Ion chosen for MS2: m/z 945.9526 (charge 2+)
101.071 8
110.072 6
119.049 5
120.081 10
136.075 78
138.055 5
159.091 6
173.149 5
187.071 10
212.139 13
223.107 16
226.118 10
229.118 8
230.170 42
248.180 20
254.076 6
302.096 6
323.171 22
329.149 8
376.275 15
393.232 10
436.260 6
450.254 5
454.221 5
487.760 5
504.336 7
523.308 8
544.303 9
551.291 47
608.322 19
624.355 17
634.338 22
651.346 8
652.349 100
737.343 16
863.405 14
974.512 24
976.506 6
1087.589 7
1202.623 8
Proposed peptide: [+229.1629]-YGTTPPQLDADSSYF (0.99)
Chemical formula: C83[13C]4H124N17[15N]O29
Calculated mass: 1889.8886 Da
Share of listed intensity explained: 63%
Bond coverage: 7 of 14
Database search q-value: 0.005
Source protein: Ig-like domain-containing protein (A0A3Q1M3L6)
Species: Bos taurus
Termini: one end was not made by the enzyme
Assignments:
101.071 8 Q immonium
110.072 6 unknown
119.049 5 unknown
120.081 10 F immonium
136.075 78 Y immonium
138.055 5 unknown
159.091 6 unknown
173.149 5 unknown
187.071 10 int(DA)
212.139 13 unknown
223.107 16 unknown
226.118 10 int(PQ)
229.118 8 int(LD)
230.170 42 whole tag
248.180 20 unknown
254.076 6 unknown
302.096 6 int(DAD)
323.171 22 int(PPQ)
329.149 8 y(2)
376.275 15 unknown
393.232 10 b(1)
436.260 6 unknown
450.254 5 b(2)
454.221 5 unknown
487.760 5 unknown
504.336 7 unknown
523.308 8 a(3)
544.303 9 unknown
551.291 47 unknown
608.322 19 unknown
624.355 17 a(4)
634.338 22 b(4)-H2O
651.346 8 unknown
652.349 100 b(4)
737.343 16 unknown
863.405 14 unknown
974.512 24 b(7)
976.506 6 unknown
1087.589 7 b(8)
1202.623 8 b(9)

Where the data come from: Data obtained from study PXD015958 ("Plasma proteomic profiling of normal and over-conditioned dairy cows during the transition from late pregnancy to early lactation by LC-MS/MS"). Organism: Bos taurus. Conditions of this sample: strain: Holstein; material: blood plasma. Proteins were cut into peptides with trypsin. MS instrument: Q Exactive Plus.